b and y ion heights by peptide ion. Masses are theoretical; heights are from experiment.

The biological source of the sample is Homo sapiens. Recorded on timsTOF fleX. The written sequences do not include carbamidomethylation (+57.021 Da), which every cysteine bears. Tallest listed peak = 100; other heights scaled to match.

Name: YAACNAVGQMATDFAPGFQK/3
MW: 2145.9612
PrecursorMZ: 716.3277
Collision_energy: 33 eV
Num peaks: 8
794.420 47 y7
909.446 33 y8
921.419 38 y17(2+)
935.404 50 b9
956.938 44 y18(2+)
1010.494 100 y9
1066.444 25 b10
1081.531 58 y10

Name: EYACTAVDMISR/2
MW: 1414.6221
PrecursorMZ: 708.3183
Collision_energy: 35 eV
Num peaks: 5
892.456 100 y8
910.361 10 b8
1041.402 47 b9
1052.486 82 y9
1123.523 80 y10

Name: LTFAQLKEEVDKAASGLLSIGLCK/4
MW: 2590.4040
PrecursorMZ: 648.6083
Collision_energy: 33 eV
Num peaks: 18
420.228 9 y3
790.449 56 y7
830.951 23 y16(2+)
895.472 74 y17(2+)
901.488 61 b17(2+)
903.533 47 y8
958.030 57 b18(2+)
959.519 42 y18(2+)
960.555 44 y9
1016.061 47 y19(2+)
1047.587 29 y10
1060.567 43 b9
1080.091 71 y20(2+)
1086.599 54 b21(2+)
1115.609 100 y21(2+)
1118.624 64 y11
1159.636 42 b10
1189.661 34 y12

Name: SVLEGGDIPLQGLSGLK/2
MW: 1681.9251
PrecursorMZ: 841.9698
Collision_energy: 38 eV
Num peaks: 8
543.277 77 b6
658.304 84 b7
771.388 16 b8
912.551 100 y9
1025.635 48 y10
1109.584 84 b11
1166.605 44 b12
1254.705 43 y13

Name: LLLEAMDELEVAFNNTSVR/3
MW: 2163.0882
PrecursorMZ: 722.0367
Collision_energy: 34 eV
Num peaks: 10
689.852 36 y12(2+)
837.421 43 y7
908.458 34 y8
915.449 24 b8
969.467 11 y17(2+)
1007.527 100 y9
1028.533 100 b9
1136.569 40 y10
1157.576 9 b10
1249.654 23 y11

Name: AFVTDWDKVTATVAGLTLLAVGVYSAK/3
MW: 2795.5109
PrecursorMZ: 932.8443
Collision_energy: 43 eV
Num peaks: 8
888.962 40 b17(2+)
907.525 10 y9
963.457 50 b8
1002.046 31 b19(2+)
1020.609 100 y10
1062.526 28 b9
1121.656 21 y11
1291.762 11 y13

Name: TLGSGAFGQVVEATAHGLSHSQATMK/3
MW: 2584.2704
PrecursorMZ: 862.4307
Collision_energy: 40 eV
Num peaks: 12
784.878 100 y15(2+)
883.946 67 y17(2+)
889.420 26 y8
918.468 22 b10
947.976 50 y18(2+)
976.486 57 y19(2+)
1002.504 52 y9
1050.021 47 y20(2+)
1059.525 36 y10
1085.539 54 y21(2+)
1114.050 72 y22(2+)
1157.566 24 y23(2+)

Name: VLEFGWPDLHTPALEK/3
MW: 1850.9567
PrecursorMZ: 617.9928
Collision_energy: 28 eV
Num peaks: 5
820.409 36 y14(2+)
876.951 72 y15(2+)
908.520 100 y8
1023.547 49 y9
1120.600 67 y10

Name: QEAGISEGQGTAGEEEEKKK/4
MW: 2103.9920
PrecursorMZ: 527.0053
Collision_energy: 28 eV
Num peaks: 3
900.406 71 b9
976.495 100 y8
1047.532 29 y9

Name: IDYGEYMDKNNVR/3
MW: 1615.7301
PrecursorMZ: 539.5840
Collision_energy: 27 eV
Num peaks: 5
613.285 52 y10(2+)
741.309 100 b6
752.330 21 y12(2+)
876.436 21 y7
1039.499 94 y8

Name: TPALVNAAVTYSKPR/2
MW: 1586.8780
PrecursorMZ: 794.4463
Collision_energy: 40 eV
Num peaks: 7
738.414 61 b8
921.515 100 y8
938.531 75 b10
992.552 33 y9
1106.595 33 y10
1205.664 64 y11
1318.748 89 y12

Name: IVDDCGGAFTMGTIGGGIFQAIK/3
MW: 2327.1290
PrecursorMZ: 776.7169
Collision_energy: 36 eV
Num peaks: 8
833.488 65 y8
890.509 40 y9
935.393 90 b9
943.469 100 y19(2+)
1003.594 76 y10
1036.440 76 b10
1104.641 79 y11
1161.663 47 y12

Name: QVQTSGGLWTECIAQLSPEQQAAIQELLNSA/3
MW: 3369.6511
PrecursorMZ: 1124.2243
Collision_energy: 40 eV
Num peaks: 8
887.483 64 y8
957.479 100 b9
958.520 29 y9
1058.526 64 b10
1157.616 62 y11
1285.675 36 y12
1414.717 74 y13
1460.684 17 b13